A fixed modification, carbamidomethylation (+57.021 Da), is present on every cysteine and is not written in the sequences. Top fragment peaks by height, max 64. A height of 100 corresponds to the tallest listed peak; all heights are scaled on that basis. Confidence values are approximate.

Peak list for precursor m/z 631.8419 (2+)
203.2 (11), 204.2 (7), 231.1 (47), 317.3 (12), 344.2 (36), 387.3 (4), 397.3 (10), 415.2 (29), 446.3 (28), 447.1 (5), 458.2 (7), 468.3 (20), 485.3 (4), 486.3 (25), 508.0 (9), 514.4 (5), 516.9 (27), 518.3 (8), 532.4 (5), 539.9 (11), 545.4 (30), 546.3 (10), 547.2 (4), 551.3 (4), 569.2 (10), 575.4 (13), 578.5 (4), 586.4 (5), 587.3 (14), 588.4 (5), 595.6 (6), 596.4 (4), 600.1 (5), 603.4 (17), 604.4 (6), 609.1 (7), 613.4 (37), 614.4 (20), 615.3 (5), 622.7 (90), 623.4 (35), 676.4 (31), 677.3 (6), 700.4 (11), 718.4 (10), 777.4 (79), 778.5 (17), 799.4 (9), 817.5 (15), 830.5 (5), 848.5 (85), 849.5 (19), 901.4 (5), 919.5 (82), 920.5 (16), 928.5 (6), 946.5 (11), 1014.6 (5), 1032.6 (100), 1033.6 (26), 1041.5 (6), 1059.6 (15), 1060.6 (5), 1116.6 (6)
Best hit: TELAATMVELGK
Assignment confidence: confident, 99%
PTMs: none
Molecular formula: C54H95N13O19S
Precursor mass error: +8.3 ppm
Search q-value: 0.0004
Termini: one end was not made by the enzyme
Ions assigned: 203.2 is a2+ | 231.1 is b2+ | 317.3 is y3+ | 344.2 is b3+ | 387.3 is a4+ | 397.3 is b4-H2O+ | 415.2 is b4+ | 446.3 is y4+ | 447.1 is y4+ M+1 | 458.2 is a5+ | 468.3 is b5-H2O+ | 486.3 is b5+ | 508.0 is y10-H2O++ | 516.9 is y10++ | 545.4 is y5+ | 546.3 is y5+ M+1 | 569.2 is b6-H2O+ | 587.3 is b6+ | 588.4 is b6+ M+1 | 622.7 is precursor-H2O++ | 676.4 is y6+ | 677.3 is y6+ M+1 | 700.4 is b7-H2O+ | 718.4 is b7+ | 777.4 is y7+ | 778.5 is y7+ M+1 | 799.4 is b8-H2O+ | 817.5 is b8+ | 830.5 is y8-H2O+ | 848.5 is y8+ | 849.5 is y8+ M+1 | 901.4 is y9-H2O+ | 919.5 is y9+ | 920.5 is y9+ M+1 | 928.5 is b9-H2O+ | 946.5 is b9+ | 1014.6 is y10-H2O+ | 1032.6 is y10+ | 1033.6 is y10+ M+1 | 1041.5 is b10-H2O+ | 1059.6 is b10+ | 1060.6 is b10+ M+1 | 1116.6 is b11+

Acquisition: Recorded for this sample: run type: standard; material: synthetic tryptic peptide pool. Fragment spectra were generated by CID and measured on Orbitrap Fusion ETD. The fragment scans are low resolution (about ±0.5 m/z). Sample: chemically synthesised peptides.